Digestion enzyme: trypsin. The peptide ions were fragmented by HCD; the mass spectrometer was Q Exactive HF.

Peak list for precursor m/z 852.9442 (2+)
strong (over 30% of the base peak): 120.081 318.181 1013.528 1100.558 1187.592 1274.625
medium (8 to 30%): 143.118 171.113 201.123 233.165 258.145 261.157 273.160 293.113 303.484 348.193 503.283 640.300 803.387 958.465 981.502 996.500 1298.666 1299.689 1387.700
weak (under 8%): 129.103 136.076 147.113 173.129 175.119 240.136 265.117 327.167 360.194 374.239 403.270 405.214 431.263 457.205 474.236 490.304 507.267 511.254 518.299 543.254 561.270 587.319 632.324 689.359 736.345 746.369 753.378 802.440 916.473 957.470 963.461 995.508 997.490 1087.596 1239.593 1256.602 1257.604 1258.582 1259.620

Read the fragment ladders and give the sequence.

The precursor has m/z 852.9442 and charge 2+, which gives a neutral mass of 1703.874 Da.

Series: y; read from: C-terminus; start: water plus a proton (19.018):
y1 147.113: +128.095 = K
y2 261.157: +114.044 = N
y3 374.239: +113.082 = L/I
y4 503.283: +129.044 = E
y5 632.324: +129.041 = E
y6 746.369: +114.045 = N
y7 803.387: +57.018 = G
y8 916.473: +113.086 = L/I
y9 1013.528: +97.055 = P
y10 1100.558: +87.030 = S
y11 1187.592: +87.034 = S
y12 1274.625: +87.033 = S
y13 1387.700: +113.075 = L/I
Going from the last y ion to the whole peptide (MH+): 317.18 = a stretch of undetermined residues

Reading the b ions from the N-terminus, with a proton (1.007) as the start:
b2 171.113: +170.106 = a gap that fits A + V, or G + L/I (order open)
b3 318.181: +147.068 = F
b4 431.263: +113.082 = L/I
b5 518.299: +87.036 = S

These steps get as far as [170.106]FLSSSPLGNEELNK, leaving the gaps open. Each L may be isoleucine.

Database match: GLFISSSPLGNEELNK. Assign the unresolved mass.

GL accounts for the 170.106 gap (calc. 170.106).
Whole peptide: calculated 1703.873 Da, measured 1703.874.

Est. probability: 0.99
Ions assigned:
| m/z | ion |
|---|---|
| 120.081 | imm. F |
| 129.103 | y1-H2O |
| 143.118 | a2 |
| 147.113 | y1 |
| 171.113 | b2 |
| 173.129 | internal-IS-CO |
| 201.123 | internal-IS |
| 261.157 | y2 |
| 318.181 | b3 |
| 348.193 | internal-FIS |
| 374.239 | y3 |
| 403.270 | a4 |
| 431.263 | b4 |
| 490.304 | a5 |
| 503.283 | y4 |
| 507.267 | y9++ |
| 511.254 | internal-PLGNE |
| 518.299 | b5 |
| 587.319 | b6-H2O |
| 632.324 | y5 |
| 746.369 | y6 |
| 803.387 | y7 |
| 916.473 | y8 |
| 995.508 | y9-H2O |
| 996.500 | y9-NH3 |
| 1013.528 | y9 |
| 1100.558 | y10 |
| 1187.592 | y11 |
| 1256.602 | y12-H2O |
| 1257.604 | y12-NH3 |
| 1274.625 | y12 |
| 1387.700 | y13 |